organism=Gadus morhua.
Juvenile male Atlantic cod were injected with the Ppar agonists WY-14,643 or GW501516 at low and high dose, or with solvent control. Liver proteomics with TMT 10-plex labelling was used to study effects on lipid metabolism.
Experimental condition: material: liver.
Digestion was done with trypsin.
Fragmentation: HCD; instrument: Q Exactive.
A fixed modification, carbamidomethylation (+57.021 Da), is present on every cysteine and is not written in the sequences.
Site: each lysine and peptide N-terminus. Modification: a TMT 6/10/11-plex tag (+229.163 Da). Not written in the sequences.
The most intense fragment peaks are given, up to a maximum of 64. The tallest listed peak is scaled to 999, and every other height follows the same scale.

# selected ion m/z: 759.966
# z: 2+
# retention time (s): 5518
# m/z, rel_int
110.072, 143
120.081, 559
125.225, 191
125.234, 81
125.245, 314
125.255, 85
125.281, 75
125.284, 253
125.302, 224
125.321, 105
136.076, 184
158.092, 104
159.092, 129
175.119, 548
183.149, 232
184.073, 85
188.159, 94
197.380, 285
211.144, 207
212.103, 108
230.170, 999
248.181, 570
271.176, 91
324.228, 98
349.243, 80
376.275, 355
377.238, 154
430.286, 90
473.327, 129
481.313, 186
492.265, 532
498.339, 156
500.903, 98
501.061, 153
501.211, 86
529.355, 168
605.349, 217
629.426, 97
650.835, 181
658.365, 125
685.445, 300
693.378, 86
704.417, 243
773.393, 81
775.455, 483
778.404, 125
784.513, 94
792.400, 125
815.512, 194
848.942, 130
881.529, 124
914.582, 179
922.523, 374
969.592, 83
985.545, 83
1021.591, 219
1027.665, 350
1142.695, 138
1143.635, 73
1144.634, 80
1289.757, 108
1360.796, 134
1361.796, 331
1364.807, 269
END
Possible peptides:
#1 FDLVAFVPLLR, probability 99%
Molecular formula: C72[13C]4H120N15[15N]O16
Calculated monoisotopic mass: 1517.9173 Da
Bond coverage: 8 of 10
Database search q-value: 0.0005
Source protein: Protein VAC14 homolog (vac14, A0A8C5AQ55)
Location: 171-181
Species: Gadus morhua
Order taken from the database: P8-L10
What each peak is:
175.119 → y1
498.339 → y4
815.512 → y7
914.582 → y8
1027.665 → y9
1142.695 → y10
377.238 → b1
492.265 → b2
605.349 → b3
704.417 → b4
775.455 → b5
922.523 → b6
1021.591 → b7
158.092 → y1-NH3
271.176 → y2-NH3
481.313 → y4-NH3
349.243 → a1
324.228 → int PLL
120.081 → imm(F)
230.170 → cleaved tag